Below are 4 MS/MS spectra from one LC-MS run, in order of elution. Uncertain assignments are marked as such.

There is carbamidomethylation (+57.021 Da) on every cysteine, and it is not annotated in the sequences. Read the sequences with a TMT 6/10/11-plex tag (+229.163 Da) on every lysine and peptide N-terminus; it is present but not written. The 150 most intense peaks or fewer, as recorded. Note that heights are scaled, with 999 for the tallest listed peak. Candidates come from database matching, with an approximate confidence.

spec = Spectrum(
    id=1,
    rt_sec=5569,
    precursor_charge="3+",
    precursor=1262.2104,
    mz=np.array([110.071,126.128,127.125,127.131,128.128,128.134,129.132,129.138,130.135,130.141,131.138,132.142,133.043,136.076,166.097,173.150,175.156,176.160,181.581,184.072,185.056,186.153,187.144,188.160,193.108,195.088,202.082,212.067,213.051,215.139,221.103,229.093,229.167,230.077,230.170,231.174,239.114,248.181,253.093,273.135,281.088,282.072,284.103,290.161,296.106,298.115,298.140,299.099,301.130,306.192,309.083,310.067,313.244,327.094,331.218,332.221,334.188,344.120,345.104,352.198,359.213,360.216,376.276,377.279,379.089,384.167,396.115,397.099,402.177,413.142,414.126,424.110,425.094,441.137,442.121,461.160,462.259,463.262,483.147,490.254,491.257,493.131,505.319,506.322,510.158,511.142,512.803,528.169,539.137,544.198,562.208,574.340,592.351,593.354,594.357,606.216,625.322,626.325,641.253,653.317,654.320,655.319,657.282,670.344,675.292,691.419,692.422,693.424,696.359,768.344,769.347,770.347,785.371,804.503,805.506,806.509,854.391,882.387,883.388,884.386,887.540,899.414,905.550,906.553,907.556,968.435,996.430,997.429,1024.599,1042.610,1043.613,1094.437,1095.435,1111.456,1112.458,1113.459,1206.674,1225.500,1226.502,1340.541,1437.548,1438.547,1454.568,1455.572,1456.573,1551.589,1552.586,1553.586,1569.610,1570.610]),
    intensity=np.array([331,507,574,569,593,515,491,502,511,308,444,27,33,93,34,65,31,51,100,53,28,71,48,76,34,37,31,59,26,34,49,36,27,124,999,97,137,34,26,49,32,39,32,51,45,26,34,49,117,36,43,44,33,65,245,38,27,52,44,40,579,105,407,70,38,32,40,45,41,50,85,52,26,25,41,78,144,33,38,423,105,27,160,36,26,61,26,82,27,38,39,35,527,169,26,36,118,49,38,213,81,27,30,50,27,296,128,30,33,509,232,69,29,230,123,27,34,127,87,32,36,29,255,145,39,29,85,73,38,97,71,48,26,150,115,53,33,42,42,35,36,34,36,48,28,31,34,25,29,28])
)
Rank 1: EMYDNNDNNDNINSNDDICY(ph)HTLVSEK [moderate, 65%]; alternatively EMYDNNDNNDNINS(ph)NDDICYHTLVSEK [very low, 35%]
Protein's organism: Plasmodium falciparum
Peak assignments for the leading candidate: imm. H = 110.07 | reporter ion = 126.13 | reporter ion = 127.13 | reporter ion = 127.13 | reporter ion = 128.13 | reporter ion = 128.13 | reporter ion = 129.13 | reporter ion = 129.14 | reporter ion = 130.14 | reporter ion = 130.14 | reporter ion = 131.14 | reporter ion isotope = 132.14 | imm. C(cam) = 133.04 | imm. Y = 136.08 | internal NS-H2O = 184.07 | internal TL-CO = 187.14 | internal NS = 202.08 | internal TL = 215.14 | internal HT-H2O = 221.10 | internal NN = 229.09 | internal DN = 230.08 | tag ion = 230.17 | tag ion isotope = 231.17 | internal HT = 239.11 | a1+ = 331.22 | a1+ isotope = 332.22 | internal HTL-H2O = 334.19 | internal DNN = 344.12 | internal NDD = 345.10 | internal HTL = 352.20 | b1+ = 359.21 | b1+ isotope = 360.22 | y1+ = 376.28 | y1+ isotope = 377.28 | a2+ = 462.26 | a2+ isotope = 463.26 | b2+ = 490.25 | b2+ isotope = 491.26 | y2+ = 505.32 | y2+ isotope = 506.32 | y7-H2O++ = 512.80 | y3-H2O+ = 574.34 | y3+ = 592.35 | y3+ isotope = 593.35 | y3+ 2nd isotope = 594.36 | a3+ = 625.32 | a3+ isotope = 626.33 | b3+ = 653.32 | b3+ isotope = 654.32 | b3+ 2nd isotope = 655.32 | y4+ = 691.42 | y4+ isotope = 692.42 | y4+ 2nd isotope = 693.42 | b4+ = 768.34 | b4+ isotope = 769.35 | b4+ 2nd isotope = 770.35 | y5+ = 804.50 | y5+ isotope = 805.51 | y5+ 2nd isotope = 806.51 | a5+ = 854.39 | b5+ = 882.39 | b5+ isotope = 883.39 | b5+ 2nd isotope = 884.39 | y6-H2O+ = 887.54 | y6+ = 905.55 | y6+ isotope = 906.55 | y6+ 2nd isotope = 907.56 | a6+ = 968.44 | b6+ = 996.43 | b6+ isotope = 997.43 | y7-H2O+ = 1024.60 | y7+ = 1042.61 | y7+ isotope = 1043.61 | b7-NH3+ = 1094.44 | b7-NH3+ isotope = 1095.44 | b7+ = 1111.46 | b7+ isotope = 1112.46 | b7+ 2nd isotope = 1113.46 | b8+ = 1225.50 | b8+ isotope = 1226.50 | b10-NH3+ = 1437.55 | b10-NH3+ isotope = 1438.55 | b10+ = 1454.57 | b10+ isotope = 1455.57 | b10+ 2nd isotope = 1456.57 | b11-NH3+ = 1551.59 | b11-NH3+ isotope = 1552.59 | b11-NH3+ 2nd isotope = 1553.59

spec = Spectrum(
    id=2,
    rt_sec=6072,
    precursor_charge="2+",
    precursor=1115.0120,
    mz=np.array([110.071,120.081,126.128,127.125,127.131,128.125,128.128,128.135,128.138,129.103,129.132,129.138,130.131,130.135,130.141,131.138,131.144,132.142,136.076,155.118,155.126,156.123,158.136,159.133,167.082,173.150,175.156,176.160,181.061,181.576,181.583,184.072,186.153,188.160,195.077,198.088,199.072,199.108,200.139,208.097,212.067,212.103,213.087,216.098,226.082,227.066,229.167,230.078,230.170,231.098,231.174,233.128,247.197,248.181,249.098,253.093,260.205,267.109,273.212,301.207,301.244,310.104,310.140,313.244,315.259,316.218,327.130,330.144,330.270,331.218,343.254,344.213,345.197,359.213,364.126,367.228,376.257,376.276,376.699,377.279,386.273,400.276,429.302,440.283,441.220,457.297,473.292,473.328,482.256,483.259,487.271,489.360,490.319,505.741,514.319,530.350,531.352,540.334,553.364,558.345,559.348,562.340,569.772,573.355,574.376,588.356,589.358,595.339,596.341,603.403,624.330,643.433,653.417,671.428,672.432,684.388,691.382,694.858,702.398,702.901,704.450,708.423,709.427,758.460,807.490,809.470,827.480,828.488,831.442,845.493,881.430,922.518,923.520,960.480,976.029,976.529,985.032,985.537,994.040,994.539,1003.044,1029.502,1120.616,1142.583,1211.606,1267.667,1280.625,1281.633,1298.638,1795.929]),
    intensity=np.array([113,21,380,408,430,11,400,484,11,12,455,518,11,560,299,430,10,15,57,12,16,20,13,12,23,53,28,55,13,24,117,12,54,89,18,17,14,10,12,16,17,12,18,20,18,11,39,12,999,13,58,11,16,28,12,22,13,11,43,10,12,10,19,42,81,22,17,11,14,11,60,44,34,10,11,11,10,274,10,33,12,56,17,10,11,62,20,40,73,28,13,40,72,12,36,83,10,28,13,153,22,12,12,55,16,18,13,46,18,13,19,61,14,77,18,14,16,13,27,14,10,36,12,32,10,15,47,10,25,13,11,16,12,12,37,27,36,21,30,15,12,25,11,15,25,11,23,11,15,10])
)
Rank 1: LGGTISS(ph)IS(ph)EEEM(ox)NK [high, 90%]; alternatively LGGTIS(ph)SIS(ph)EEEM(ox)NK [very low, 5%]
Calculated mass: 2228.0090 Da
Protein's organism: Plasmodium falciparum
Peak assignments for the leading candidate: reporter ion = 126.13 | reporter ion = 127.13 | reporter ion = 127.13 | reporter ion = 128.13 | reporter ion = 128.13 | reporter ion = 128.14 | reporter ion = 128.14 | reporter ion = 129.13 | reporter ion = 129.14 | reporter ion = 130.13 | reporter ion = 130.14 | reporter ion = 130.14 | reporter ion = 131.14 | reporter ion = 131.14 | reporter ion isotope = 132.14 | internal GGT-H2O = 198.09 | internal GGT = 216.10 | tag ion = 230.17 | tag ion isotope = 231.17 | a1+ = 315.26 | b1+ = 343.25 | y1+ = 376.28 | y1+ isotope = 377.28 | b2+ = 400.28 | a3+ = 429.30 | b3+ = 457.30 | y2-NH3+ = 473.29 | y2+ = 490.32 | a4+ = 530.35 | a4+ isotope = 531.35 | b4-H2O+ = 540.33 | b4+ = 558.35 | b4+ isotope = 559.35 | y3-CH4SO+ = 573.36 | a5+ = 643.43 | b5-H2O+ = 653.42 | b5+ = 671.43 | b5+ isotope = 672.43 | y4-CH4SO+ = 702.40 | b6+ = 758.46 | b7-H3PO4+ = 827.48 | b7-H3PO4+ isotope = 828.49 | y5-CH4SO+ = 831.44 | y6-CH4SO+ = 960.48

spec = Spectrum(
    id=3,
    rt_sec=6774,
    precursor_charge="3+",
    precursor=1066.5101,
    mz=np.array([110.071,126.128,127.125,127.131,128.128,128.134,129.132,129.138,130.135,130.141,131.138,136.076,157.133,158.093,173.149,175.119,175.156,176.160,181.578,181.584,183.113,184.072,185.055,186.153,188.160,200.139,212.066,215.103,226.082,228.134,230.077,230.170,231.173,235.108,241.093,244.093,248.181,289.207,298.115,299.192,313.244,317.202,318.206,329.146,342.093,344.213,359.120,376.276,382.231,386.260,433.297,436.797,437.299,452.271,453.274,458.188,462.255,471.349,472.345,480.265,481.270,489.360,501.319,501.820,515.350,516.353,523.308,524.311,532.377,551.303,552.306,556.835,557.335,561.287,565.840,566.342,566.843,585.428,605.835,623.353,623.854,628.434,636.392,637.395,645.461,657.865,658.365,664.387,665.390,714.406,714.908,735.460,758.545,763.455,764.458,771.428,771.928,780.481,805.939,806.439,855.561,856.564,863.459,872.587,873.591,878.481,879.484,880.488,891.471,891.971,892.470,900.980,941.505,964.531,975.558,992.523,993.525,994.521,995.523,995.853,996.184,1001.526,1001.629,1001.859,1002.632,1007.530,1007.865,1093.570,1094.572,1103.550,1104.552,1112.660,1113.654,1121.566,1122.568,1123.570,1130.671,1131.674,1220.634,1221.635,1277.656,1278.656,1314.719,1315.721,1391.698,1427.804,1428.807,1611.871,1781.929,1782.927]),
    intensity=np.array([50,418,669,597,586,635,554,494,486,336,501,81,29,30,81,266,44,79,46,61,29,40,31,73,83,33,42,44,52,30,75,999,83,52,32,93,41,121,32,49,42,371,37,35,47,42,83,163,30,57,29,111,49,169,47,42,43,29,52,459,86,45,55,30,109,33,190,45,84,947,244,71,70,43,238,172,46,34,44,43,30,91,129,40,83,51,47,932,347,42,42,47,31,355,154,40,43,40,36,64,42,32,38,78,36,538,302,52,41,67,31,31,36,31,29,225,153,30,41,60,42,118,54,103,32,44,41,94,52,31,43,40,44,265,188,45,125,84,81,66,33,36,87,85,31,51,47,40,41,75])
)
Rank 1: SYALVDNEVGNS(ph)NIS(ph)DEENIIKR [very high, 99%]
Calculated mass: 3196.5096 Da
Protein's organism: Plasmodium falciparum
Peak assignments: reporter ion = 126.13 | reporter ion = 127.13 | reporter ion = 127.13 | reporter ion = 128.13 | reporter ion = 128.13 | reporter ion = 129.13 | reporter ion = 129.14 | reporter ion = 130.14 | reporter ion = 130.14 | reporter ion = 131.14 | imm. Y = 136.08 | y1-NH3+ = 158.09 | y1+ = 175.12 | internal NI-CO = 200.14 | internal VD = 215.10 | internal NE-H2O = 226.08 | internal NI = 228.13 | internal DN = 230.08 | tag ion = 230.17 | tag ion isotope = 231.17 | internal YA = 235.11 | internal NE = 244.09 | a1+ = 289.21 | b1+ = 317.20 | b1+ isotope = 318.21 | internal VDN = 329.15 | internal DNE = 359.12 | y5++ = 436.80 | y5++ isotope = 437.30 | a2+ = 452.27 | a2+ isotope = 453.27 | internal VDNE = 458.19 | b2-H2O+ = 462.26 | internal IK = 471.35 | b2+ = 480.27 | b2+ isotope = 481.27 | y6++ = 501.32 | y6++ isotope = 501.82 | y2-NH3+ = 515.35 | y2-NH3+ isotope = 516.35 | a3+ = 523.31 | a3+ isotope = 524.31 | y2+ = 532.38 | b3+ = 551.30 | b3+ isotope = 552.31 | y7-H2O++ = 556.84 | y7-H2O++ isotope = 557.34 | y7++ = 565.84 | y7++ isotope = 566.34 | y7++ 2nd isotope = 566.84 | y8++ = 623.35 | y8++ isotope = 623.85 | y3-NH3+ = 628.43 | a4+ = 636.39 | a4+ isotope = 637.40 | y3+ = 645.46 | y9-H3PO4++ = 657.87 | y9-H3PO4++ isotope = 658.37 | b4+ = 664.39 | b4+ isotope = 665.39 | y10-H3PO4++ = 714.41 | y10-H3PO4++ isotope = 714.91 | a5+ = 735.46 | y4+ = 758.55 | b5+ = 763.46 | b5+ isotope = 764.46 | y11-H3PO4++ = 771.43 | y11-H3PO4++ isotope = 771.93 | y5-NH3+ = 855.56 | y5-NH3+ isotope = 856.56 | y5+ = 872.59 | y5+ isotope = 873.59 | b6+ = 878.48 | b6+ isotope = 879.48 | b6+ 2nd isotope = 880.49 | a7+ = 964.53 | b7+ = 992.52 | b7+ isotope = 993.53 | b7+ 2nd isotope = 994.52 | y6+ = 1001.63 | y6+ isotope = 1002.63 | a8+ = 1093.57 | a8+ isotope = 1094.57 | b8-H2O+ = 1103.55 | y7-H2O+ = 1112.66 | y7-NH3+ = 1113.65 | b8+ = 1121.57 | b8+ isotope = 1122.57 | b8+ 2nd isotope = 1123.57 | y7+ = 1130.67 | y7+ isotope = 1131.67 | b9+ = 1220.63 | b9+ isotope = 1221.64 | b10+ = 1277.66 | b10+ isotope = 1278.66 | y9-H3PO4+ = 1314.72 | y9-H3PO4+ isotope = 1315.72 | b11+ = 1391.70 | y10-H3PO4+ = 1427.80 | y10-H3PO4+ isotope = 1428.81

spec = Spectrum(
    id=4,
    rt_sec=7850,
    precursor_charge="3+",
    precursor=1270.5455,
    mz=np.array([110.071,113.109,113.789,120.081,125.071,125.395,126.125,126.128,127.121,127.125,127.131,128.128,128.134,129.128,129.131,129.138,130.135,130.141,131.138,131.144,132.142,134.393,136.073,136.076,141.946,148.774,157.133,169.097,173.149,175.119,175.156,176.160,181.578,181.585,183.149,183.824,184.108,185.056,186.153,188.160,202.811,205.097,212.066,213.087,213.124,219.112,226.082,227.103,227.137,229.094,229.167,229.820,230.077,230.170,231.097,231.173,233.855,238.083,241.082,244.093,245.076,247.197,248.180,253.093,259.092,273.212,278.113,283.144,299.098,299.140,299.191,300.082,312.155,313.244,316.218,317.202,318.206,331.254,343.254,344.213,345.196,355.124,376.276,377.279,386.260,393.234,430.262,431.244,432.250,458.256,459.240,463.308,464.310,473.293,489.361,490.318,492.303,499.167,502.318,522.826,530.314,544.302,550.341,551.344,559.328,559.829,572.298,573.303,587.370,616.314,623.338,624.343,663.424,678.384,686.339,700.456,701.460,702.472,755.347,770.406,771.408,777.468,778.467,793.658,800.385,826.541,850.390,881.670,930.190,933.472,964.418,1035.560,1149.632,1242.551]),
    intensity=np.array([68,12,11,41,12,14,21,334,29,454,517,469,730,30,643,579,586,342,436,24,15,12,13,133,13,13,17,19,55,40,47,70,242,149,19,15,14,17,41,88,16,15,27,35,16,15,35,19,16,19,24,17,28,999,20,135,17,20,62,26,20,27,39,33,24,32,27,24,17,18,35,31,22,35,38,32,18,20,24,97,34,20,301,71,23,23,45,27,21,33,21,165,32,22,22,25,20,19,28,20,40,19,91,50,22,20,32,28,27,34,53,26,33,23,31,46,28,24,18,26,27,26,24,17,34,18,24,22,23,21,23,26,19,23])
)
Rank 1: NNNNNNS(ph)FYNMRDDTELT(ph)DIEENISSK [very low, 30%]; alternatively NNNNNNS(ph)FYNMRDDT(ph)ELTDIEENISSK [very low, 20%]; alternatively NNNNNNS(ph)FY(ph)NMRDDTELTDIEENISSK [very low, 15%]; alternatively NNNNNNSFY(ph)NMRDDTELT(ph)DIEENISSK [very low, 10%]
Peak assignments for the leading candidate: imm. F = 120.08 | reporter ion = 126.13 | reporter ion = 126.13 | reporter ion = 127.12 | reporter ion = 127.13 | reporter ion = 127.13 | reporter ion = 128.13 | reporter ion = 128.13 | reporter ion = 129.13 | reporter ion = 129.13 | reporter ion = 129.14 | reporter ion = 130.14 | reporter ion = 130.14 | reporter ion = 131.14 | reporter ion = 131.14 | reporter ion isotope = 132.14 | imm. Y = 136.08 | tag ion = 230.17 | tag ion isotope = 231.17 | a1+ = 316.22 | b1+ = 344.21 | y1+ = 376.28 | y1+ isotope = 377.28 | a2+ = 430.26 | b2+ = 458.26 | y2+ = 463.31 | y2+ isotope = 464.31 | a3+ = 544.30 | y3+ = 550.34 | y3+ isotope = 551.34 | b3+ = 572.30 | y4+ = 663.42 | b4+ = 686.34 | y5+ = 777.47 | y5+ isotope = 778.47 | b5+ = 800.39 | y7+ = 1035.56

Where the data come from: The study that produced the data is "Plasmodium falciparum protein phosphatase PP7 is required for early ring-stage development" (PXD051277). Sample source (organism): Plasmodium falciparum 3D7. Sample details: strain: 3D7 DiCre PP7-HA:loxP; material: schizonts (saponin-lysed parasite pellet); medium: RPMI 1640 with Albumax II in human erythrocytes; extract: SMOAC phosphopeptide enrichment, basic reversed-phase fractionation; tmt channels: vehicle (DMSO) vs rapamycin-induced PP7 disruption, 5 each; fraction: fraction 4. enzyme=trypsin. The spectra come from Orbitrap Eclipse, and fragmentation was by HCD.